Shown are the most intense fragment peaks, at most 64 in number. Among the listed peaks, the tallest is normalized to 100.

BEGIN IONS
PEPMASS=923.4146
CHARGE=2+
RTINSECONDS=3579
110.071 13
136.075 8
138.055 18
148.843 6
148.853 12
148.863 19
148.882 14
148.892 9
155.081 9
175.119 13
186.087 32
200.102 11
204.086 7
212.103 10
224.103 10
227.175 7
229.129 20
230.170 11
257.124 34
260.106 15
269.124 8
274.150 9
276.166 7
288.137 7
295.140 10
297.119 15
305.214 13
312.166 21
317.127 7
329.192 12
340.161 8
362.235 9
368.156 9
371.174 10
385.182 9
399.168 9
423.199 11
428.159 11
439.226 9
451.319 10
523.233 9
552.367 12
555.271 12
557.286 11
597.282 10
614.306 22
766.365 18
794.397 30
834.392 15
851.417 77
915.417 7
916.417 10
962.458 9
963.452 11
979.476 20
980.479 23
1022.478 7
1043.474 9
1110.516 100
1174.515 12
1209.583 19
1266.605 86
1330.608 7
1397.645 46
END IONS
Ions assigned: 175.12 is y1+ | 329.19 is y3+ | 557.29 is y5+ | 614.31 is y6+ | 915.42 is y9+ | 1043.47 is y10+ | 1174.52 is y11+ | 1330.61 is y13+ | 186.09 is b3+ | 257.12 is b4+ | 385.18 is b5+ | 312.17 is y3-NH3+ | 597.28 is y6-NH3+ | 794.40 is y8-CH4SO+ | 851.42 is y9-CH4SO+ | 979.48 is y10-CH4SO+ | 1110.52 is y11-CH4SO+ | 1209.58 is y12-CH4SO+ | 1266.61 is y13-CH4SO+ | 1397.65 is y14-CH4SO+ | 368.16 is b5-NH3+ | 229.13 is a4+ | 980.48 is y10-CH4SO+ iso1
Peptide: AGGAQMGVMQGPM[Oxidation]GPMGPR (likely, 70%); else AGGAQMGVMQGP[Oxidation]MGPMGPR (long shot, 30%)
Same sequence; the site is what is uncertain.
Protein match: Collagen alpha-1(II) chain (Col2a1, P28481) | Residues: 191-209

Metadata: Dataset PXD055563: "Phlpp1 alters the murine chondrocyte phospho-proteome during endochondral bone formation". The biological material was derived from Mus musculus. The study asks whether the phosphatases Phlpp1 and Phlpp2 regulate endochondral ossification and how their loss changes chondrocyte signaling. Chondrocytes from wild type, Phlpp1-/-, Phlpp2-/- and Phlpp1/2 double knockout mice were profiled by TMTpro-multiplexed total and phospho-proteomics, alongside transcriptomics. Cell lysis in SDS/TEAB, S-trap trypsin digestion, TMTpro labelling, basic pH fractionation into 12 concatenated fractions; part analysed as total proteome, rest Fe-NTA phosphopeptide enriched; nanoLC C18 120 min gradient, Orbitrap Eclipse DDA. Digestion enzyme: trypsin.